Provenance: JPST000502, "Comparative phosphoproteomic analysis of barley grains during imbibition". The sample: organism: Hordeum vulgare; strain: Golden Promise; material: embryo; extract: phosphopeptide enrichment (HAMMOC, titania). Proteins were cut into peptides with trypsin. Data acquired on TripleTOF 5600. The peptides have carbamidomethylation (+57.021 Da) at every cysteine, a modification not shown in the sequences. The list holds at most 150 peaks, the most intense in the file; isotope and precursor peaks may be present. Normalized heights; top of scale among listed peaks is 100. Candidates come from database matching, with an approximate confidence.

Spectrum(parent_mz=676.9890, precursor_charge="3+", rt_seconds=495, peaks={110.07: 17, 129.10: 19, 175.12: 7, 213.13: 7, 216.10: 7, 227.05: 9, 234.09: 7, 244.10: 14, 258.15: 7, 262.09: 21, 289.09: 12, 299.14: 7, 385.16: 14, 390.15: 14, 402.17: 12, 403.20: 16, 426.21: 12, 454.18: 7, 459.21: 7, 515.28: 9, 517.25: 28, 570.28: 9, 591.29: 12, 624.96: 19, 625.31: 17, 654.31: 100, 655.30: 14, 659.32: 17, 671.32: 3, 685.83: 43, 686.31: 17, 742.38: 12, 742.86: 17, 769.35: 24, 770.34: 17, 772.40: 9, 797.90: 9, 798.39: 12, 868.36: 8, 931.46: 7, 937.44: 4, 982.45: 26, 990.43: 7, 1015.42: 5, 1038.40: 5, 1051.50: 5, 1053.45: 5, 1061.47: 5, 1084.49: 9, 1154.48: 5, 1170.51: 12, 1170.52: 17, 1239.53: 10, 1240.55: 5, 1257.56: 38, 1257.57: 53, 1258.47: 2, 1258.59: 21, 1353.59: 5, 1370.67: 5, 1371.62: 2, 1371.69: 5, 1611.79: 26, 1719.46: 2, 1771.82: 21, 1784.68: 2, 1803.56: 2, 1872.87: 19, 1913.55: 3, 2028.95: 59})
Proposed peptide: GVTCQLISSTNVDHNNGGR
Probability: 0.99
Runners-up: none found
Modifications: only the fixed ones; Theoretical neutral mass: 2027.9443 Da; Mass error: +0.4 ppm; Explained intensity: 50%; Bond coverage: 13 of 18; Observed mass: 2027.945 Da; Order not shown by the fragments: G1-V2, S9-T10, N11-V12, N16-G18
Fragment annotation: {"654.31": "y6", "685.83": "y13 2+", "1257.56": "y12", "517.25": "y5", "982.45": "y9", "1611.79": "y15", "769.35": "y7", "262.09": "internal TC", "1771.82": "y16", "129.10": "a2", "1872.87": "y17", "1170.52": "y11", "659.32": "b6", "110.07": "imm. H", "403.20": "y4", "742.38": "y14 2+", "1239.53": "y12-H2O", "772.40": "b7", "797.90": "y15-NH3 2+", "175.12": "y1", "258.15": "b3", "1240.55": "y12-NH3", "1353.59": "y13-NH3", "1370.67": "y13", "671.32": "prec-NH3 3+"}